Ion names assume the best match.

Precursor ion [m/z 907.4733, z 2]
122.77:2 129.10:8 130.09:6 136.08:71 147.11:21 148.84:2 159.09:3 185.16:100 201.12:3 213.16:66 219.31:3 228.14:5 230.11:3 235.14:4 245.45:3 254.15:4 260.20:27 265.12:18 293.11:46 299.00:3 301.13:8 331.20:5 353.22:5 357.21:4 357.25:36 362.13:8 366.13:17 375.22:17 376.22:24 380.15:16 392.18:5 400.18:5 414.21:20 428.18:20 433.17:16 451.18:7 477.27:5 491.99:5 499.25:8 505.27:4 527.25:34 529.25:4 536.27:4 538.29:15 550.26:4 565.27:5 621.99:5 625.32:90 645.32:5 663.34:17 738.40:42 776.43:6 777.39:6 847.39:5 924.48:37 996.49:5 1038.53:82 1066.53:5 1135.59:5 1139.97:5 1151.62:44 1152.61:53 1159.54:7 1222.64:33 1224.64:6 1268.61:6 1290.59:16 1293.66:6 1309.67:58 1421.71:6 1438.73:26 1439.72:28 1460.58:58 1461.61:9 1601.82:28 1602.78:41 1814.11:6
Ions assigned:
147.11: y(1) +K
260.20: y(2) +L
375.22: y(3) +D
538.29: y(4) +Y
625.32: y(5) +S
738.40: y(6) +I
924.48: y(7) +W
1038.53: y(8) +N
1151.62: y(9) +I
1222.64: y(10) +A
1309.67: y(11) +S
1438.73: y(12) +E
213.16: b(2) +LV
376.22: b(3) +Y
505.27: b(4) +E
663.34: b(6) +SA
776.43: b(7) +I
1439.72: b(12)
129.10: y(1)-H2O
130.09: y(1)-NH3
357.21: y(3)-H2O
645.32: b(6)-H2O
1421.71: b(12)-H2O
185.16: a(2)
477.27: a(4)
201.12: internal IS
228.14: internal IN
265.12: internal YE-CO
293.11: internal YE
301.13: internal NW
362.13: internal YES-H2O
366.13: internal SYD
380.15: internal YES
392.18: internal VYE
414.21: internal INW
451.18: internal YESA
136.08: Y immonium
159.09: W immonium
1152.61: y(9) 13C
Best match: LVYESAINWISYDLK (prob. 0.99)
PTMs: none; Bond coverage: 13 of 14; Organism: Homo sapiens; Precursor neutral mass: 1812.932 Da

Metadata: Biological source: Homo sapiens. The proteins underwent trypsin digestion. Fragmentation was done with HCD.